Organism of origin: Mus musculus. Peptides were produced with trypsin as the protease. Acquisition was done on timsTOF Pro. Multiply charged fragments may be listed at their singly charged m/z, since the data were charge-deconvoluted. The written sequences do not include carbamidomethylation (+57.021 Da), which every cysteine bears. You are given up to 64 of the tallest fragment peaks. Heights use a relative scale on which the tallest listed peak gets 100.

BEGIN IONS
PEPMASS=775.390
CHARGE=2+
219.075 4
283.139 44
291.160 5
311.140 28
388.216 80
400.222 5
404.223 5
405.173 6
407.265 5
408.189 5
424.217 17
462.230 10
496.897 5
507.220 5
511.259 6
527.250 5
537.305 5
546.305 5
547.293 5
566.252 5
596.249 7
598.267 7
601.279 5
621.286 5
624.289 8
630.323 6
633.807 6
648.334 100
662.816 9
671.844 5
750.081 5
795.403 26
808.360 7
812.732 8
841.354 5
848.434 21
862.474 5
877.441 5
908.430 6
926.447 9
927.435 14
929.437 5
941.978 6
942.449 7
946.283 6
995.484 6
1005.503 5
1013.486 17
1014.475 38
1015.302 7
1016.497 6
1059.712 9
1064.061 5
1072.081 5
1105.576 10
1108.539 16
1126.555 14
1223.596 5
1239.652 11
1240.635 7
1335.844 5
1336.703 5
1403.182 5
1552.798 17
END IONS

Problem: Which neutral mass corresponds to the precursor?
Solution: That works out to 1548.765 Da: (m/z − 1.00728) × 2.

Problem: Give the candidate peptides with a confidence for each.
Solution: FYLLSMFPYPSGK - 99%

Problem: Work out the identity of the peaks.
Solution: 283.139 (a(2)+), 311.140 (b(2)+), 388.216 (y(4)+), 408.189 (internal FPY), 424.217 (b(3)+), 537.305 (b(4)+), 630.323 (y(6)-H2O+), 648.334 (y(6)+), 795.403 (y(7)+), 908.430 (y(8)-H2O+), 926.447 (y(8)+), 995.484 (y(9)-H2O+), 1013.486 (y(9)+), 1108.539 (y(10)-H2O+), 1126.555 (y(10)+), 1239.652 (y(11)+)

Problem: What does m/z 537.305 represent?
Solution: The signal at m/z 537.305 is annotated b(4)+: the first 4 residues (FYLL), charge 1+.